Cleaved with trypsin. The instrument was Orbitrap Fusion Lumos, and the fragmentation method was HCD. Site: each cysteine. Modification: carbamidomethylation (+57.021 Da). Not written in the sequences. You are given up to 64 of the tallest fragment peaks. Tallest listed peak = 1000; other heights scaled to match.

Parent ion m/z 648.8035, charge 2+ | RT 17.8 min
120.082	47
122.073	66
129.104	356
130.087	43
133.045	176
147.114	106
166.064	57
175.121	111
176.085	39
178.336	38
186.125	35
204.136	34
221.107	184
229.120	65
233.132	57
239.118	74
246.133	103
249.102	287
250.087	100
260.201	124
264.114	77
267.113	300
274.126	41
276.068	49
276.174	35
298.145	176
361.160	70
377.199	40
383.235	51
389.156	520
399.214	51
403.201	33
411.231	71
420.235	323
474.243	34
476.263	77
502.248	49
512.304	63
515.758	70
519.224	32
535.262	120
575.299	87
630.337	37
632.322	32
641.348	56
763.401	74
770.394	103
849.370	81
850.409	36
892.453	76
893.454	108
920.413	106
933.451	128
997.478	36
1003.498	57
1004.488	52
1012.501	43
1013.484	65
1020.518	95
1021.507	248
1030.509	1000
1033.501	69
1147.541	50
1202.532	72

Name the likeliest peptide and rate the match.
EHPYEEIHSR
Probability correct: 0.99
Competing matches: none in contention

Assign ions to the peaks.
175.12 y1 +R | 399.21 y3 +HS | 512.30 y4 +I | 641.35 y5 +E | 770.39 y6 +E | 933.45 y7 +Y | 1030.51 y8 +P | 515.76 y8^2 | 267.11 b2 +EH | 1012.50 y8-18 | 1013.48 y8-17 | 249.10 b2-18 | 239.12 a2

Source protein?
Cytidine monophosphate-N-acetylneuraminic acid hydroxylase (Cmah, Q61419), residues 509 to 518.

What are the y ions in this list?
y1, y3, y4, y5, y6, y7 and y8.

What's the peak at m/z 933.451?
m/z 933.451 corresponds to y7, i.e. the last 7 residues (YEEIHSR), charge 1+.

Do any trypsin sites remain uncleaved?
No site was missed.